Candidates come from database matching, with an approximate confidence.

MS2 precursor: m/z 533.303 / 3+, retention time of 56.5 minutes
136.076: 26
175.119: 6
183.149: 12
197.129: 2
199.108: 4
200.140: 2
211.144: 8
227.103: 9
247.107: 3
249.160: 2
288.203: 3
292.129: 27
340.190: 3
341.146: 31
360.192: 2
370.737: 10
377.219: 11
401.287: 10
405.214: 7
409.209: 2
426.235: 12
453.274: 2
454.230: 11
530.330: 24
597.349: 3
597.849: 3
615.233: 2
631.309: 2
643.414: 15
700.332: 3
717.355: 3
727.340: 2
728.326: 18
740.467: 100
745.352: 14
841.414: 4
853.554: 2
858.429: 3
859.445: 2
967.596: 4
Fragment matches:
- y1 +R, 175.119
- y2 +I, 288.203
- y3 +I, 401.287
- y4 +E, 530.330
- y5 +L, 643.414
- y6 +P, 740.467
- y6^2+, 370.737
- y7 +I, 853.554
- y8 +N, 967.596
- y10^2+ +PQ[Deamidated], 597.349
- b3 +AGY, 292.129
- b4 +L, 405.214
- b6 +PQ[Deamidated], 631.309
- b7 +N, 745.352
- b8 +I, 858.429
- b7-H2O, 727.340
- b7-NH3, 728.326
- b8-NH3, 841.414
- a4, 377.219
- a7, 717.355
- int LP-CO, 183.149
- int PQ[Deamidated]-CO, 199.108
- int LP, 211.144
- int PQ[Deamidated], 227.103
- int LPQ[Deamidated], 340.190
- int PQ[Deamidated]N, 341.146
- int IPLE, 453.274
- int LPQ[Deamidated]N, 454.230
- immonium Y, 136.076
- y10^2+ isotope, 597.849
Proposed sequence: AGYLPQ[Deamidated]NIPLEIIR (confident, 98%)
Theoretical neutral mass: 1596.8875 Da; Explained intensity: 92%; Backbone bonds with an ion: 10 of 13; Organism: Homo sapiens; Precursor neutral mass: 1596.887 Da; Order not fixed by the main ion series: A1-Y3, P5-Q6

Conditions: The sample originates from Homo sapiens. The peptides result from digestion with trypsin. Fragmented using HCD.